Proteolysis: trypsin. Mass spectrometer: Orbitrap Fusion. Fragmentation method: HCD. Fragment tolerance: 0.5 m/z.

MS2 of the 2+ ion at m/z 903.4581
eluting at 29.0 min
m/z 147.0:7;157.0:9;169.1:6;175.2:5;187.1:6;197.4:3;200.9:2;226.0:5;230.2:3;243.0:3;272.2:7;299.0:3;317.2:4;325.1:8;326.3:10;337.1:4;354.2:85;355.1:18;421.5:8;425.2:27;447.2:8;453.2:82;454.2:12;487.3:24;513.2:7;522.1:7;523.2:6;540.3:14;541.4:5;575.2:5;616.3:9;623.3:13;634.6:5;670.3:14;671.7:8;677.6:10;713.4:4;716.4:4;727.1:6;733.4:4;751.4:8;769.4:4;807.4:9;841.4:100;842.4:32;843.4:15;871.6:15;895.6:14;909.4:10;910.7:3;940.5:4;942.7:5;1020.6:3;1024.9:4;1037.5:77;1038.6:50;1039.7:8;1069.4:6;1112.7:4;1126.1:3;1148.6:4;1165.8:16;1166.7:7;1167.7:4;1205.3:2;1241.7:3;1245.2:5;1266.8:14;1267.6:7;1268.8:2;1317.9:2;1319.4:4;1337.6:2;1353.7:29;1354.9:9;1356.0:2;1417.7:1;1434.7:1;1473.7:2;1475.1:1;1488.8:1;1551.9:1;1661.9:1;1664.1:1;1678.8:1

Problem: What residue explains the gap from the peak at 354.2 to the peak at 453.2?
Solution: Taking the difference yields 99.0, in agreement with valine (V), residue mass 99.1.

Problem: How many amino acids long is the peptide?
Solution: Its length is 16 residues.

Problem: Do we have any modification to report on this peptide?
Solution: The answer is yes: cyclisation to pyroglutamate on the N-terminus.

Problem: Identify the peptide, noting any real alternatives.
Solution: [Gln->pyro-Glu]-QNQVSTQPVPQEPSRK
Match probability: 0.99

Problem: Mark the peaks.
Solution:
y7 841.4
b3 354.2
b4 453.2
y9 1037.5
y9 iso1 1038.6
y7 iso1 842.4
y12 1353.7
a4 425.2
y4 487.3
b3 iso1 355.1
y10 1165.8
b5 540.3
y11 1266.8
b6-H2O 623.3
b4 iso1 454.2
y12++ 677.6
a3 326.3
y12 iso1 1354.9
y5 616.3
b7-H2O 751.4
y11 iso1 1267.6
b5-H2O 522.1
y10 iso1 1166.7
y1 147.0
y13++ 727.1
b5 iso1 541.4
b2 226.0
b7 769.4
y10-NH3 1148.6
y8 940.5
b3-NH3 337.1
y9-NH3 1020.6
y13-H2O 1434.7

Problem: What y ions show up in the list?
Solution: y1, y4, y5, y7, y8, y9, y10, y11, y12 and y13.

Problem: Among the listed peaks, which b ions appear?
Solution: b2, b3, b4, b5 and b7.

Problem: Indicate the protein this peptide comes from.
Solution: Catenin delta-2 (Ctnnd2, O35927), residues 1159 to 1174.

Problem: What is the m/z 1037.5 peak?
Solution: The m/z 1037.5 peak is y9, meaning the last 9 residues (PVPQEPSRK), charge 1+.